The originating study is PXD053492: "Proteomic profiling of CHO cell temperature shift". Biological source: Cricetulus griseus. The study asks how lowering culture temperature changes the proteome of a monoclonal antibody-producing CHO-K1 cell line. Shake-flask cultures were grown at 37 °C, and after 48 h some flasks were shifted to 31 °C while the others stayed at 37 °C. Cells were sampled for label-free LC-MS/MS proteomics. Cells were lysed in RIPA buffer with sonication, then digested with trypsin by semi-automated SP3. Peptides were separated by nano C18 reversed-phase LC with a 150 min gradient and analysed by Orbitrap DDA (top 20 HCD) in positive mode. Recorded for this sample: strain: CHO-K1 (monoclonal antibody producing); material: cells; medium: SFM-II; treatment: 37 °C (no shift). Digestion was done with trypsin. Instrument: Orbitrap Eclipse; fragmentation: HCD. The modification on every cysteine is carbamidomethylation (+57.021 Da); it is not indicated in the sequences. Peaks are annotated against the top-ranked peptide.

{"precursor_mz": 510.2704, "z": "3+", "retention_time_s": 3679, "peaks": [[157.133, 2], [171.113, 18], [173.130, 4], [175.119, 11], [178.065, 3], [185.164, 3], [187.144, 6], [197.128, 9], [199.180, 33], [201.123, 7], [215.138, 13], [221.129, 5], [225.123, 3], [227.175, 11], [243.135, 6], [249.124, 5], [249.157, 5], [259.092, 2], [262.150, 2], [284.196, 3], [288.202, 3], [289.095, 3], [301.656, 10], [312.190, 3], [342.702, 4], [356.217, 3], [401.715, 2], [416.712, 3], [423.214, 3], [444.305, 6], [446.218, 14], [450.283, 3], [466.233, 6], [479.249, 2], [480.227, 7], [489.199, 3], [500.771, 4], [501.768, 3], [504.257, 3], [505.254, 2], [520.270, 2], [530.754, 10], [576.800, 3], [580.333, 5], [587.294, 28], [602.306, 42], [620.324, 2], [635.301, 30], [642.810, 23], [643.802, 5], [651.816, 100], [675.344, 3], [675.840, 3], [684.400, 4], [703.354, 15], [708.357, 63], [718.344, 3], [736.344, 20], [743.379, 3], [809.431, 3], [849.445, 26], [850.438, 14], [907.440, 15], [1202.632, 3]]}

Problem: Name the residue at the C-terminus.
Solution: Arginine (R)

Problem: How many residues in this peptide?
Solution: The peptide has 12 residues.

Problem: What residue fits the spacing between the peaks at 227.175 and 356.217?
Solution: With a residue mass of 129.043, glutamate (E) matches the gap of 129.042.

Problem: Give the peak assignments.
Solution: y1 175.119, y2 288.202, y3 444.305, y6++ 401.715, y7++ 466.233, y8++ 530.754, y9++ 587.294, y10++ 651.816, y11++ 708.357, b2 227.175, b3 356.217, y10-H2O++ 642.810, b5-H2O 580.333, a2 199.180, int. LE-CO 215.138, int. LE-H2O 225.123, int. LE 243.135, int. EE 259.092

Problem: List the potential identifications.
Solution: ILELEEENDRLR
Conf.: 99%
Close rivals: none found

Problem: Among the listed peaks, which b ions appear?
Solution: b2 and b3.

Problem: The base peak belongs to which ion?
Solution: At m/z 651.816: y10++, corresponding to the last 10 residues (ELEEENDRLR), charge 2+.